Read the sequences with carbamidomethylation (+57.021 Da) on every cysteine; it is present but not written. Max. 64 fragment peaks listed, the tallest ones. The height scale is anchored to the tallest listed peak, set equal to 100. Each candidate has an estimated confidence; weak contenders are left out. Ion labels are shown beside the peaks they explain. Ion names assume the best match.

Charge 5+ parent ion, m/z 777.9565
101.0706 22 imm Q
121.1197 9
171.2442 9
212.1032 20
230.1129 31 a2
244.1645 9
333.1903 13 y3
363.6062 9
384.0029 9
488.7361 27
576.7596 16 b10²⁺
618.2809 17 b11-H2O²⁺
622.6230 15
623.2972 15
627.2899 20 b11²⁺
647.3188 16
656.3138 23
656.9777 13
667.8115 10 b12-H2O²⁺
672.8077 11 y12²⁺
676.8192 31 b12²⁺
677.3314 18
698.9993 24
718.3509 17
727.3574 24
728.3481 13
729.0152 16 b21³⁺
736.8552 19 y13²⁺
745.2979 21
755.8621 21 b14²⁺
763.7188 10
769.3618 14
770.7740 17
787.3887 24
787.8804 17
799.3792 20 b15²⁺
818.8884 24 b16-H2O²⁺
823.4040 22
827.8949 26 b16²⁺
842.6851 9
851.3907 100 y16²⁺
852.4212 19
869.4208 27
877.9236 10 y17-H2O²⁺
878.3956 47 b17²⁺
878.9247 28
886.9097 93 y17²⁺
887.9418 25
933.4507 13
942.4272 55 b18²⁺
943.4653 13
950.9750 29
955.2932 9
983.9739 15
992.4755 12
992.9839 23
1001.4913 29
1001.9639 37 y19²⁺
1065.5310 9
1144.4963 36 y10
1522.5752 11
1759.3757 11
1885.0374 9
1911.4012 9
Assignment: EQDRAHQTGETVTGSGTQTQ(deam)AGATQTVEQDSSHQTGR
Chance of being right: 0.50
Other candidates: EQDRAHQTGETVTGSGTQTQAGATQTVEQDSSHQTGR with an M+1 precursor - 0.40
Deamidation and a 13C precursor both add about 1 Da.
From protein: Cornulin (CRNN, Q9UBG3) | Protein's organism: Homo sapiens

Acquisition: Taxonomy: Homo sapiens. Proteolysis: trypsin. The method of fragmentation was HCD.